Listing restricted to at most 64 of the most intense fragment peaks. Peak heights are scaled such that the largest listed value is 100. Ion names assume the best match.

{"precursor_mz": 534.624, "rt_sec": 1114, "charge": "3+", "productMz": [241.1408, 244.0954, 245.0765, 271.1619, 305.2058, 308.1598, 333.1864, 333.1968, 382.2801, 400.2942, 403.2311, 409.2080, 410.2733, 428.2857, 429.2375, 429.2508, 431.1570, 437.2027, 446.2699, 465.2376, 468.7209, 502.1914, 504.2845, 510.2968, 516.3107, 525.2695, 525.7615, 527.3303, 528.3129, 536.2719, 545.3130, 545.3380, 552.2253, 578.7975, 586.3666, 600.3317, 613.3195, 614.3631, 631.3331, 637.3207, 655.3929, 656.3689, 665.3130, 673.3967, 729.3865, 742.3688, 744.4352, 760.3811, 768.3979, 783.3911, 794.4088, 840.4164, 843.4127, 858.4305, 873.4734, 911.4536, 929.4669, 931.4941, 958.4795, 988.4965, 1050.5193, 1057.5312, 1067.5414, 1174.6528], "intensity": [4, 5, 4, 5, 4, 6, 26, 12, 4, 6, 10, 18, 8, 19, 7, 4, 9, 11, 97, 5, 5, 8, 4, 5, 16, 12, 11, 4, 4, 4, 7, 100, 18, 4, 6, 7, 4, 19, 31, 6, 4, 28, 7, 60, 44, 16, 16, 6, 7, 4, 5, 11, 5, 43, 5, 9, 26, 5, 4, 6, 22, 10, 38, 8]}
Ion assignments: 333.19 (y3+), 446.27 (y4+), 545.34 (y5+), 673.40 (y6+), 744.44 (y7+), 873.47 (y8+), 988.50 (y9+), 637.32 (y11++), 428.29 (b4+), 614.36 (b5+), 729.39 (b6+), 858.43 (b7+), 929.47 (b8+), 465.24 (b8++), 1057.53 (b9+), 578.80 (b10++), 527.33 (y5-H2O+), 528.31 (y5-NH3+), 656.37 (y6-NH3+), 410.27 (b4-H2O+), 840.42 (b7-H2O+), 911.45 (b8-H2O+), 586.37 (a5+), 245.08 (internal DE), 431.16 (internal WDE), 502.19 (internal WDEA)
Leading candidate: KSLVWDEAQVLTGR (99%)
Theoretical neutral mass: 1600.8573 Da | Explained intensity: 62% | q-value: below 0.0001 | Protein match: Catalase (Amuc_2070, B2UPA8) | Taxon: Akkermansia muciniphila | Precursor neutral mass: 1600.850 Da | Residues the ladder does not order: K1-L3, T12-R14

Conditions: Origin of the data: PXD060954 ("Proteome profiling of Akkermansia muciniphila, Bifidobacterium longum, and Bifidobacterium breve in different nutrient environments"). Material from Akkermansia muciniphila ATCC BAA-835 was analysed. Experimental condition: strain: ATCC BAA-835; treatment: monoculture; medium: BHI base medium; material: cell pellet; time: 24 h. The protein sample was treated with trypsin for digestion. Instrument | timsTOF Pro.